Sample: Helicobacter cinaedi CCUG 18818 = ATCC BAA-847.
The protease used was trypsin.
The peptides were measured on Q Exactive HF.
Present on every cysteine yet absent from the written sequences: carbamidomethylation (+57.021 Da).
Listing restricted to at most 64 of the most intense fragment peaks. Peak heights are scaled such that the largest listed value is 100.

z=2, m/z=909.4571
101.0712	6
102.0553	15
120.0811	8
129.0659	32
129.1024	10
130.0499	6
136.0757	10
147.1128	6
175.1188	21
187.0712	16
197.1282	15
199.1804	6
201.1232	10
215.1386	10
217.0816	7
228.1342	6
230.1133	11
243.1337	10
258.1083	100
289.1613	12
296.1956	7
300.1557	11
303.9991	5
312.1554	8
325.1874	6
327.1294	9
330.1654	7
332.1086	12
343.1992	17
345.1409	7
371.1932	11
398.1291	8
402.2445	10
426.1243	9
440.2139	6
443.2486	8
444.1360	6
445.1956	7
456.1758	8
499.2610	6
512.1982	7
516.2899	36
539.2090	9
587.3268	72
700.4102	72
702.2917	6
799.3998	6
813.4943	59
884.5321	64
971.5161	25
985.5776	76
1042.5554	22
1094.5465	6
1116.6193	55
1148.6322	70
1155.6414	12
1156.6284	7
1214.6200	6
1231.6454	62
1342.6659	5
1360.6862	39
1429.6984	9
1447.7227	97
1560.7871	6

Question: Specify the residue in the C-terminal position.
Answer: It is arginine (R).

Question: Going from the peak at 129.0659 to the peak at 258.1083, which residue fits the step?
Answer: Subtraction gives 129.0424, which matches the residue mass of glutamate (E) (129.0426).

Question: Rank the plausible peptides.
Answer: AGEISEDMTALLANLNR (almost certain, 99%)

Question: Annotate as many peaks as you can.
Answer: b3 = 258.1083, y13 = 1447.7227, y9 = 985.5776, y5 = 587.3268, y6 = 700.4102, y8 = 884.5321, y11 = 1231.6454, y7 = 813.4943, y10 = 1116.6193, y12 = 1360.6862, y4 = 516.2899, b2 = 129.0659, y1 = 175.1188, a4 = 343.1992, int(GE) = 187.0712, Imm-E = 102.0553, int(SED) = 332.1086, y2 = 289.1613, b4 = 371.1932, int(GEI) = 300.1557, a3 = 230.1133, int(EI-28) = 215.1386, y3 = 402.2445, int(EI) = 243.1337, int(IS) = 201.1232, y13-18 = 1429.6984, int(EIS-18) = 312.1554, int(ISED) = 445.1956, int(EIS) = 330.1654, int(SE) = 217.0816, y4-17 = 499.2610, b5-18 = 440.2139, b7 = 702.2917, a2 = 101.0712, y11-17 = 1214.6200, int(NL) = 228.1342, y12-18 = 1342.6659

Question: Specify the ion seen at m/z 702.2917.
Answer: What appears at m/z 702.2917 is b7, namely the first 7 residues (AGEISED), charge 1+.

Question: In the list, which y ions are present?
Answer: y1, y2, y3, y4, y5, y6, y7, y8, y9, y10, y11, y12 and y13.